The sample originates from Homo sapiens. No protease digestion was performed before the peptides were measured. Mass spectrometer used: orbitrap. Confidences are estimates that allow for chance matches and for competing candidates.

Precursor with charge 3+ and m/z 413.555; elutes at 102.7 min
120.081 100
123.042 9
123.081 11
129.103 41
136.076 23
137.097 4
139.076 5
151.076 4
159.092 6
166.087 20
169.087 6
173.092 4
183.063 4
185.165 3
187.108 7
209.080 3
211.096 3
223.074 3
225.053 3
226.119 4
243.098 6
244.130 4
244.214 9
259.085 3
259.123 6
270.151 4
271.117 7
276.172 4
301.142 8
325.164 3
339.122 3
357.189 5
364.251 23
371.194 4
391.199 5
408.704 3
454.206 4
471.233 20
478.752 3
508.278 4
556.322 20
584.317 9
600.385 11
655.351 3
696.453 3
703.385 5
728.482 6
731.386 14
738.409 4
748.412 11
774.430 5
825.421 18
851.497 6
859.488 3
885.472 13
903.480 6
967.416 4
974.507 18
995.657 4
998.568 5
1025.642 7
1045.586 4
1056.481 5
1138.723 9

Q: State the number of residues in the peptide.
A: 10 amino acid residues.

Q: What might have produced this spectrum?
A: AERNIFKDVF
P(correct): 0.99

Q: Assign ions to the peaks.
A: 166.087 is y1, 508.278 is y4, 655.351 is y5, 357.189 is b3, 471.233 is b4, 584.317 is b5, 731.386 is b6, 859.488 is b7, 974.507 is b8, 454.206 is b4-NH3, 478.752 is b8-H2O++, 173.092 is a2, 556.322 is a5, 391.199 is int. FKD, 120.081 is immonium F